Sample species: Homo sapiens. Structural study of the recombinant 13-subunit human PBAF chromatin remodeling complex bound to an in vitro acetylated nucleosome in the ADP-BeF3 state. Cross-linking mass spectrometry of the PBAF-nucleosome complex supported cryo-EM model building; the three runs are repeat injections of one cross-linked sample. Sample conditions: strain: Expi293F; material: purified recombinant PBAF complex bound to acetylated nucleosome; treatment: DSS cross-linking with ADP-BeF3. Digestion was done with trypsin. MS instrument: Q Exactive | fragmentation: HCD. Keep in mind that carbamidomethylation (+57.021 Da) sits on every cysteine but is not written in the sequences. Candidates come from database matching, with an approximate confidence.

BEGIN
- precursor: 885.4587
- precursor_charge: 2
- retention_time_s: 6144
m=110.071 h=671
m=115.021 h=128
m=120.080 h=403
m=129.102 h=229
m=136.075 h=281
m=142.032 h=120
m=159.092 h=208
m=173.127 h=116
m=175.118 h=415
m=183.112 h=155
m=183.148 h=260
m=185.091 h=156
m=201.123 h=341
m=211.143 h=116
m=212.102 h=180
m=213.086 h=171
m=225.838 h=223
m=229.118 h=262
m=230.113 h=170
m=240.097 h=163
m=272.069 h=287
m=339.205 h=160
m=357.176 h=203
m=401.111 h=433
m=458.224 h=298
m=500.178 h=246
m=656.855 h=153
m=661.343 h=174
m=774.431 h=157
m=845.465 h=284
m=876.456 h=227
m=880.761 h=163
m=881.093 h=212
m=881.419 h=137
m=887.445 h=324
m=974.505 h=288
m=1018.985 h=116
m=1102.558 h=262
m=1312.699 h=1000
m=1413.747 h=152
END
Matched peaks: 175.118 -> y1 +R | 661.343 -> y5 | 774.431 -> y6 +L | 845.465 -> y7 +A | 974.505 -> y8 +E | 1102.558 -> y9 +Q | 1312.699 -> y11 +PL | 656.855 -> y11(2+) | 1413.747 -> y12 +T | 229.118 -> b2 +VE | 357.176 -> b3 +Q | 458.224 -> b4 +T | 201.123 -> a2 | 876.456 -> precursor-H2O(2+) | 183.148 -> internal PL-CO | 211.143 -> internal PL | 212.102 -> internal QT-H2O | 230.113 -> internal QT
What it could be:
- VEQTPLQEALNQLMR [99%]
Elemental formula: C75H128N22O25S; Calculated monoisotopic mass: 1768.9142 Da; Mass error: -6.4 ppm; Matched intensity: 49%; Backbone bonds with an ion: 9 of 14; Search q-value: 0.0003; Taxon: Homo sapiens; Measured neutral mass: 1768.903 Da; Specificity: one end was not made by the enzyme; Residues whose order the peaks leave open: V1-E2, P5-L6, N11-M14